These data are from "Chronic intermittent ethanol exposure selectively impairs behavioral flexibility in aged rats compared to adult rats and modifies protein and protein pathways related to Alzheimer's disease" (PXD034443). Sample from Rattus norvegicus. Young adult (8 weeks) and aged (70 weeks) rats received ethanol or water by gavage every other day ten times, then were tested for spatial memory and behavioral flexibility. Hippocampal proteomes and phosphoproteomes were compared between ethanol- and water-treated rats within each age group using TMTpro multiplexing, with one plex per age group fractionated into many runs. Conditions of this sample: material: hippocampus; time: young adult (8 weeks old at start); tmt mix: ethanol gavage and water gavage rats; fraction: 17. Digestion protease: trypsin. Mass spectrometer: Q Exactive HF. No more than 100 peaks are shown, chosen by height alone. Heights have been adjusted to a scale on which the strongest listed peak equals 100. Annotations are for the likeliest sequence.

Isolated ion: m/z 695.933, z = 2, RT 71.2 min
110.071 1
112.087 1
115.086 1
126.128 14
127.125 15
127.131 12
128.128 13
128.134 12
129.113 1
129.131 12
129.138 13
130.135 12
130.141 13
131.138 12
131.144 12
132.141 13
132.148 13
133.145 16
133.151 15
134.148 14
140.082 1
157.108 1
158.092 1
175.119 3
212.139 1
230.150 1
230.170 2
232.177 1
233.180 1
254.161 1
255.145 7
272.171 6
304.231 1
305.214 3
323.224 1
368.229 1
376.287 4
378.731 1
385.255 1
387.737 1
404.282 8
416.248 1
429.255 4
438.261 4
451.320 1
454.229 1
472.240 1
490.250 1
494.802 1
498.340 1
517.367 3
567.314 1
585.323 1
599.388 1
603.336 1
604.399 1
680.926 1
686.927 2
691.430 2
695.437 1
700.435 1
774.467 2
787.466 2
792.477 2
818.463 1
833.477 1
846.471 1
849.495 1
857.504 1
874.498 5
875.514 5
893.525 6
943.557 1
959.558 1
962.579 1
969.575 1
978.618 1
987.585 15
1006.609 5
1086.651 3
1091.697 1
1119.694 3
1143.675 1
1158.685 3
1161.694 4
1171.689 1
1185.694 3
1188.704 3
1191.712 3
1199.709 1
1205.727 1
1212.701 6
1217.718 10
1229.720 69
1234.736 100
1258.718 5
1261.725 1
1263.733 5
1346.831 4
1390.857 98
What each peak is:
175.119 y1
272.171 y2
385.255 y3
498.340 y4
599.388 y5
700.435 y6
787.466 y7
874.498 y8
987.585 y9
404.282 b1
517.367 b2
604.399 b3
691.430 b4
792.477 b5
893.525 b6
1006.609 b7
1119.694 b8
157.108 y1-H2O
158.092 y1-NH3
254.161 y2-H2O
255.145 y2-NH3
368.229 y3-NH3
969.575 y9-H2O
774.467 b5-H2O
875.514 b6-H2O
376.287 a1
978.618 a7
1091.697 a8
686.927 precursor-H2O++
1390.857 precursor
112.087 imm. R-NH3
129.113 imm. R
305.214 whole tag
126.128 reporter ion
127.125 reporter ion
127.131 reporter ion
128.128 reporter ion
128.134 reporter ion
129.131 reporter ion
129.138 reporter ion
130.135 reporter ion
130.141 reporter ion
131.138 reporter ion
131.144 reporter ion
132.141 reporter ion
132.148 reporter ion
133.145 reporter ion
133.151 reporter ion
134.148 reporter ion
Candidate: [+304.2071]-VLSSTTLLPR
P(correct): 99%
Modifications: a TMTpro tag on the N-terminus | Molecular formula: C56[13C]7H112N14[15N]2O18 | Calculated mass: 1389.8516 Da | Matched intensity: 62% | From protein: Paralemmin-1 (Palm, Q920Q0) | Organism: Rattus norvegicus | Precursor neutral mass: 1389.851 Da